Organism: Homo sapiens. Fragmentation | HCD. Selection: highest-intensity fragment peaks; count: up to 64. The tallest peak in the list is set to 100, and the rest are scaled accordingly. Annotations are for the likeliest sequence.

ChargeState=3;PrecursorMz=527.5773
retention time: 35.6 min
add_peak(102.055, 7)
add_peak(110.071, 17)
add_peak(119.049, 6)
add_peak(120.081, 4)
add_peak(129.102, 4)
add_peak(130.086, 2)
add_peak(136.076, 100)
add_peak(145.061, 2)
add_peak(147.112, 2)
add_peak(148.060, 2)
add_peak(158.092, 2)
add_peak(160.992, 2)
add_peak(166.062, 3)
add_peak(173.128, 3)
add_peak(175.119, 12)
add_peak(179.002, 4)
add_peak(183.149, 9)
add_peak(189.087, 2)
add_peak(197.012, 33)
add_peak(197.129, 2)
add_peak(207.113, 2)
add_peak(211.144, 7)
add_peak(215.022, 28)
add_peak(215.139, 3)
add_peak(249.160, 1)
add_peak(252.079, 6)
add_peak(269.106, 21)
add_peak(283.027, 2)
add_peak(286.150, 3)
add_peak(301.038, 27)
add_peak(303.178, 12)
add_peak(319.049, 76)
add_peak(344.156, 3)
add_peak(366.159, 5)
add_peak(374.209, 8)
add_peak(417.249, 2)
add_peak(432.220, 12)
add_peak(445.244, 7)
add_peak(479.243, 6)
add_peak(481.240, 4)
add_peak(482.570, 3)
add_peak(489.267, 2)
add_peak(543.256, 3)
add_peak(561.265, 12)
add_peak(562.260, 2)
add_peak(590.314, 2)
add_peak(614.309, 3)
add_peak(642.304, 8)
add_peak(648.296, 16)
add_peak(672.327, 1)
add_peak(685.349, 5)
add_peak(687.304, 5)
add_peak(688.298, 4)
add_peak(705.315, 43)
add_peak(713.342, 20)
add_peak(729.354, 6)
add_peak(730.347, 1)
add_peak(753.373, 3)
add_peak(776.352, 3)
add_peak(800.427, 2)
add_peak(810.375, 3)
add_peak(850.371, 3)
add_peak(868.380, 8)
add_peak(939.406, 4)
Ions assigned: 102.055 imm. E, 110.071 imm. H, 136.076 imm. Y, 145.061 int(GS), 158.092 y1-NH3, 175.119 y1, 183.149 int(PI-CO), 211.144 int(PI), 269.106 b2, 286.150 y2-NH3, 303.178 y2, 344.156 y6-H2O(2+), 366.159 b3, 374.209 int(PIY), 432.220 y3, 445.244 int(PIYA), 479.243 b4, 543.256 y4-H2O, 561.265 y4, 614.309 a5, 642.304 b5, 648.296 y5, 685.349 a6, 687.304 y6-H2O, 705.315 y6, 713.342 b6, 850.371 y7-H2O, 868.380 y7, 939.406 y8
Leading candidate: MHPIYAYGSEEQR [near certain]
Modifications: none | Chemical formula: C69H101N19O22S | Monoisotopic mass: 1579.7089 Da | Error: +0.7 ppm | Matched intensity: 59% | Backbone bonds with an ion: 11 of 12 | From protein: Glutaryl-CoA dehydrogenase, mitochondrial (GCDH, Q92947) | Organism: Homo sapiens | Precursor neutral mass: 1579.710 Da | Order not fixed by the main ion series: M1-H2